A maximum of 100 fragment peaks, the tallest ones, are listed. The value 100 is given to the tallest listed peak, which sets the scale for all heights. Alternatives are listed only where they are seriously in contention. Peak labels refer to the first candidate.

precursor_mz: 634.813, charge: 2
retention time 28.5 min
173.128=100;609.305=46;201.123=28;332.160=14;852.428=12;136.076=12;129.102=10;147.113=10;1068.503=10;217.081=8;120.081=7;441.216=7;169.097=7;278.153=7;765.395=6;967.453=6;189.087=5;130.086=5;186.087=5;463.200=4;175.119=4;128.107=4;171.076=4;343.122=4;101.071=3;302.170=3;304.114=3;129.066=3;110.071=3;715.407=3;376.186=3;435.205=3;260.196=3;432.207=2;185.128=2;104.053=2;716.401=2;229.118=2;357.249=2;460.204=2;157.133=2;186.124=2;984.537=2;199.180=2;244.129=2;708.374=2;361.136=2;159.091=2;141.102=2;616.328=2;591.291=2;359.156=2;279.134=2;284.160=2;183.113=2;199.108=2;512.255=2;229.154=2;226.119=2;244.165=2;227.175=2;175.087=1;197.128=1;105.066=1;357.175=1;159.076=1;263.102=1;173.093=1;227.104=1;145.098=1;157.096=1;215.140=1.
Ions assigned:
m/z 173.128: a2
m/z 609.305: y5
m/z 201.123: b2
m/z 332.160: int. PAY
m/z 852.428: y8
m/z 136.076: immonium Y
m/z 129.102: y1-H2O
m/z 147.113: y1
m/z 1068.503: y10
m/z 217.081: int. TD
m/z 441.216: y3
m/z 169.097: int. PA
m/z 278.153: y2
m/z 765.395: y7
m/z 967.453: y9
m/z 189.087: int. TD-CO
m/z 130.086: y1-NH3
m/z 463.200: int. PAYM
m/z 302.170: b3
m/z 304.114: int. TDS
m/z 104.053: immonium M
m/z 244.129: int. SGV
m/z 708.374: y6
m/z 361.136: int. TDSG
m/z 141.102: int. PA-CO
m/z 591.291: y11++
m/z 359.156: int. DSGV
m/z 284.160: b3-H2O
m/z 183.113: b2-H2O
m/z 512.255: y4
m/z 226.119: int. SGV-H2O
m/z 197.128: int. VP
m/z 157.096: int. GV
m/z 215.140: int. IT
Candidates:
#1 SITDSGVPAYMK (0.99)
PTMs: none
Formula: C55H89N13O19S
Precursor neutral mass: 1267.611 Da
Specificity: one end was not made by the enzyme
Order not fixed by the main ion series: none

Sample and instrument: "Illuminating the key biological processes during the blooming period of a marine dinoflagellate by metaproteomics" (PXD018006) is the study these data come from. Sampled organism(s): Prorocentrum donghaiense. Recorded for this sample: material: cells (field phytoplankton); setting: coastal sea, dinoflagellate bloom area; extract: tryptic peptides, high-pH reversed-phase fraction. Digestion was done with trypsin. The measurements used Q Exactive HF as the mass spectrometer and HCD for fragmentation.